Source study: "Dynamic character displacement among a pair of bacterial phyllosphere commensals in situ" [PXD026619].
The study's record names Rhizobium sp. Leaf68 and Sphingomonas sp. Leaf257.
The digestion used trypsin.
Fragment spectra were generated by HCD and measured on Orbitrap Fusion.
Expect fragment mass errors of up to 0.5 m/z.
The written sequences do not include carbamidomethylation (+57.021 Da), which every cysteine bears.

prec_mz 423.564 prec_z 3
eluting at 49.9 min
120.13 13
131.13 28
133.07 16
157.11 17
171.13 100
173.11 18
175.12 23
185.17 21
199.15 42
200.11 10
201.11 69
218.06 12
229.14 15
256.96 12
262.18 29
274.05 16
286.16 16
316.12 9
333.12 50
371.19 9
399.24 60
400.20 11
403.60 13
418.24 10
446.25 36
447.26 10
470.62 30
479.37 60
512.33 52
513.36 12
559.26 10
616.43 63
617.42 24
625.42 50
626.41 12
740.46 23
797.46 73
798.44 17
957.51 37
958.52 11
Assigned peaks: 175.12: y1; 262.18: y2; 399.24: y3; 512.33: y4; 625.42: y5; 740.46: y6; 371.19: y6++; 797.46: y7; 957.51: y8; 479.37: y8++; 199.15: b2; 157.11: y1-H2O; 171.13: a2; 400.20: y3 isotope; 513.36: y4 isotope; 626.41: y5 isotope; 798.44: y7 isotope; 958.52: y8 isotope
First choice: VVICGDILHSR (confidence 0.70); or VVICGDLLHSR (confidence 0.30)
Precursor neutral mass: 1267.670 Da